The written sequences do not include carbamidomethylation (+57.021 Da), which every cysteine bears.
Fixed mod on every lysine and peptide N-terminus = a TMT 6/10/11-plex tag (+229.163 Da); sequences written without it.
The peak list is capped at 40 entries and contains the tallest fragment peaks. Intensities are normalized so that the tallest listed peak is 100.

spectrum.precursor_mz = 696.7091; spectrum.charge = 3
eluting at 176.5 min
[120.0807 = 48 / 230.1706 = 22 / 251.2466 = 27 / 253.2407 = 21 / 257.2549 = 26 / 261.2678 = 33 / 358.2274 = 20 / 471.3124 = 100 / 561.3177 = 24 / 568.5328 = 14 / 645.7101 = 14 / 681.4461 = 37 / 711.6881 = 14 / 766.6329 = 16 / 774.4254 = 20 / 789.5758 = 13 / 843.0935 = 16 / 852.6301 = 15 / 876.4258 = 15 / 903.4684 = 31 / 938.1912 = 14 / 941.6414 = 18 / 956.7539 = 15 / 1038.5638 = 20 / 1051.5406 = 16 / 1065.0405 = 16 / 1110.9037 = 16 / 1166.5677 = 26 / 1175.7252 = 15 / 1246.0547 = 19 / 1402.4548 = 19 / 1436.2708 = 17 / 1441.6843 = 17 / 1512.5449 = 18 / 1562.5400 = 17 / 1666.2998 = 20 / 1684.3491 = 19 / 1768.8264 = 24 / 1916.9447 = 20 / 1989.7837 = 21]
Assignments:
ion	m/z
y4	561.3177
y6 +NV	774.4254
y7 +E	903.4684
b1 +Q	358.2274
b2 +L	471.3124
b4 +PI	681.4461
F immonium	120.0807
intact tag	230.1706
Sequence: QLPINGADFENVCILR [highly likely, 90%]
PTMs: only the fixed ones; Cleavages seen: 6 of 15; From protein: Rieske domain-containing protein (MGAL_10B086507, A0A8B6CDT6); Residues: 626-641; Order not fixed by the main ion series: P3-I4, N5-F9, N11-V12, C13-R16

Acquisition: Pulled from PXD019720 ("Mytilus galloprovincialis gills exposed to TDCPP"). The sample was obtained from Mytilus galloprovincialis. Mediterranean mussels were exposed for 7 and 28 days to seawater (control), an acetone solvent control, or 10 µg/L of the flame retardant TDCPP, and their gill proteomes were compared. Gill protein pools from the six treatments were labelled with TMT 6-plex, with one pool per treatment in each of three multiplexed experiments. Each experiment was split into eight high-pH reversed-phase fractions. Sample conditions: run type: fraction series; material: gills; mixed conditions: control, solvent control (acetone) and TDCPP 10 µg/L at 7 and 28 days; extract: high pH reversed-phase peptide fraction; fraction: fraction 5. For digestion, trypsin was used. Note that the instrument was LTQ Orbitrap Elite.